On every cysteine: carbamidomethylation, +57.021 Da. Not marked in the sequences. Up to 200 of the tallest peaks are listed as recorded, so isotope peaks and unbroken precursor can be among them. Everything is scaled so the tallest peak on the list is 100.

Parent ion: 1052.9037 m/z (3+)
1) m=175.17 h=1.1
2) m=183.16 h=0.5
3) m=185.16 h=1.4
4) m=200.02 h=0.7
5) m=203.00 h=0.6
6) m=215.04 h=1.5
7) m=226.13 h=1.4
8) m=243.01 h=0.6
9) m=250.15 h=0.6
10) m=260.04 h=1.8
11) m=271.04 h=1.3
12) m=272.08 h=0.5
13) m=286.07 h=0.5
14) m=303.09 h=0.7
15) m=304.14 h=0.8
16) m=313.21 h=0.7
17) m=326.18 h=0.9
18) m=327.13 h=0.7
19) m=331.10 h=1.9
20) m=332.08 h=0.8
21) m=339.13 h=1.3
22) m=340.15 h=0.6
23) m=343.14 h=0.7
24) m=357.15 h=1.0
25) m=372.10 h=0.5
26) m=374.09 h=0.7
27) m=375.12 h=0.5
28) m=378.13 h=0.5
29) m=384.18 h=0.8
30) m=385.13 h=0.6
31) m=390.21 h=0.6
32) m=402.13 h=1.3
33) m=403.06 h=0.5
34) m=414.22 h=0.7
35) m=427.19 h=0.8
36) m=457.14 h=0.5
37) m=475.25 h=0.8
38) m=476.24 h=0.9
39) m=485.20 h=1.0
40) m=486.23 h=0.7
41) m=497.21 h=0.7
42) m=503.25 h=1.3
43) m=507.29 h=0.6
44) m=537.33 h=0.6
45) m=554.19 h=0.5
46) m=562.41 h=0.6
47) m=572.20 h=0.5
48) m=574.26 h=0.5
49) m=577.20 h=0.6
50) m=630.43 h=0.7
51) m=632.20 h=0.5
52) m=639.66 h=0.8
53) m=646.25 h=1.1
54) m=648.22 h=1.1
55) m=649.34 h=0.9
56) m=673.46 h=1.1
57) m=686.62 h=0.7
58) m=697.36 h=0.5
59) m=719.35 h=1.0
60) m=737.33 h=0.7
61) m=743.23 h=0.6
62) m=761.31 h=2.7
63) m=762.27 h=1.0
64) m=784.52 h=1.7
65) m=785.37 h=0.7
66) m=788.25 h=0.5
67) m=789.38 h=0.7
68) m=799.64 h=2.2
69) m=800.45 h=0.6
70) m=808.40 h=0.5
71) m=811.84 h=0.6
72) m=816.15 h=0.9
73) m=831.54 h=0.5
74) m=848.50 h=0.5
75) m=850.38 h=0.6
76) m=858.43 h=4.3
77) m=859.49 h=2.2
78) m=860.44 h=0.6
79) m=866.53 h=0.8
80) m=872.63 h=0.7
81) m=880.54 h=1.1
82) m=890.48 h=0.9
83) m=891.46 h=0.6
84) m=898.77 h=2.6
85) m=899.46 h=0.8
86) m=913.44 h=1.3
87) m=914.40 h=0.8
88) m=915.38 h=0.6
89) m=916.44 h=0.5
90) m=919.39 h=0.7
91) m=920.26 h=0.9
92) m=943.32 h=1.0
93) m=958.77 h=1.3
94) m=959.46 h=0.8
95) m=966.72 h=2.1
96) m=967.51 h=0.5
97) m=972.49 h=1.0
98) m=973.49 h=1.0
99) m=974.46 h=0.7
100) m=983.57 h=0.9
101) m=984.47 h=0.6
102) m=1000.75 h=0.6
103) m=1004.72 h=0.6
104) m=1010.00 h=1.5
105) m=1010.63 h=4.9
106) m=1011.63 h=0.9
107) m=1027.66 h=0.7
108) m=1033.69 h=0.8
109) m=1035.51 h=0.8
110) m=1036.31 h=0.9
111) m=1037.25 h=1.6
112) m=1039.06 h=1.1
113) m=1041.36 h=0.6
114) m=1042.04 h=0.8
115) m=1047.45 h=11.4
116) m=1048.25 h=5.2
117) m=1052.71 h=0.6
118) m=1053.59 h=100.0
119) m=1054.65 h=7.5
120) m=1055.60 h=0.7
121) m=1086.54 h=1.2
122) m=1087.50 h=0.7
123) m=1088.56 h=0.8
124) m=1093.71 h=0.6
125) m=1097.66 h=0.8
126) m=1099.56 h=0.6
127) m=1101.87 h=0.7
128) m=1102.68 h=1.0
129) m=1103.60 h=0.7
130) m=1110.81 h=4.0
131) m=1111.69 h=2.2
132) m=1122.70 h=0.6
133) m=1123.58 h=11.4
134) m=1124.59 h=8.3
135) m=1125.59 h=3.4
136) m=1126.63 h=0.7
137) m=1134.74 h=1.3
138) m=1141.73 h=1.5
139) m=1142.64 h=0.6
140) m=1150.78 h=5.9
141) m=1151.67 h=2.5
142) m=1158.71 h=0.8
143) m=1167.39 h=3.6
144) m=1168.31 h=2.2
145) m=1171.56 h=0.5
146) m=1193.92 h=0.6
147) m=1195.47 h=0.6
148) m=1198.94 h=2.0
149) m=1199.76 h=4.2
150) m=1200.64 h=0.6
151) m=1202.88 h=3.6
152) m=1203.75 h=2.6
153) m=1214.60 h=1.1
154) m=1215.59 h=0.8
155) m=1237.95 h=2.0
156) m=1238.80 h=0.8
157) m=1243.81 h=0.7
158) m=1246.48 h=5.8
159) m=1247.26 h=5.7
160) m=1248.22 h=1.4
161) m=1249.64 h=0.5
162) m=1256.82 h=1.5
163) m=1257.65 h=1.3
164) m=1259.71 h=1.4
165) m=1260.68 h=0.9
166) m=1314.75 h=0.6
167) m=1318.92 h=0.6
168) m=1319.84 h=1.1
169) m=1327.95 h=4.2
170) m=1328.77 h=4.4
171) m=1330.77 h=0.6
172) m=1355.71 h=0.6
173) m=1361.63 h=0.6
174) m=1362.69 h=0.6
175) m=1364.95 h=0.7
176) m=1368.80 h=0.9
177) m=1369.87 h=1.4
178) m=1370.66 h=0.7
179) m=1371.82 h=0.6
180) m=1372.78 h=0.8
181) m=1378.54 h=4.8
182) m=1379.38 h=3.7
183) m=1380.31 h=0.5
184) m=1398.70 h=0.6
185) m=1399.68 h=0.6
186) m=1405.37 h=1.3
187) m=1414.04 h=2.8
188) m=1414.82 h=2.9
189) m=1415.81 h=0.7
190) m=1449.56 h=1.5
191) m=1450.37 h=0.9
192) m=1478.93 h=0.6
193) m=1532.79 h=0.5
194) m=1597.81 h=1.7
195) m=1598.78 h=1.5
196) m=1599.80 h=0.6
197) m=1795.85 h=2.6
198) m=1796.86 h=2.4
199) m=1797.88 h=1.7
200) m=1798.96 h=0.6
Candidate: GAMAATYSALNSSK(+8.01)PTPQLK(+8.01)PIESSILAQR(+10.01)
Probability correct: 99%
PTMs: a heavy SILAC label on K14, a heavy SILAC label on K20 and a heavy SILAC label on R30; Formula: C118[13C]18H228N30[15N]8O44S; Calculated mass: 3155.6859 Da; Precursor mass error: +1.1 ppm; Bond coverage: 19 of 29; Species: Homo sapiens; Neutral mass: 3155.689 Da; Residues whose order the peaks leave open: G1-M3, N11-S12, S13-K14, P15-T16, P17-Q18, P21-I22, S25-I26, L27-Q29
Ions assigned:
y1: 185.16
b3: 260.04
b4: 331.10
b5: 402.13
b6-H2O: 485.20
y4: 497.21
b6: 503.25
b7-H2O: 648.22
y6: 697.36
y7: 784.52
y7 isotope: 785.37
y14 2+: 799.64
y16 2+: 898.77
y8: 913.44
y8 isotope: 914.40
y18 2+: 1010.00
y20 2+: 1110.81
y10: 1123.58
y10 isotope: 1124.59
y21 2+: 1167.39
y22 2+: 1202.88
y23 2+: 1246.48
y11: 1259.71
y11 isotope: 1260.68
y24 2+: 1327.95
b14: 1361.63
y12: 1372.78
y25 2+: 1378.54
y27 2+: 1449.56
y14: 1597.81
y14 isotope: 1598.78
y16: 1795.85
y16 isotope: 1796.86

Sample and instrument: The origin of the sample is Homo sapiens. Acquisition was done on Orbitrap Fusion. The fragment scans are low resolution (about ±0.5 m/z).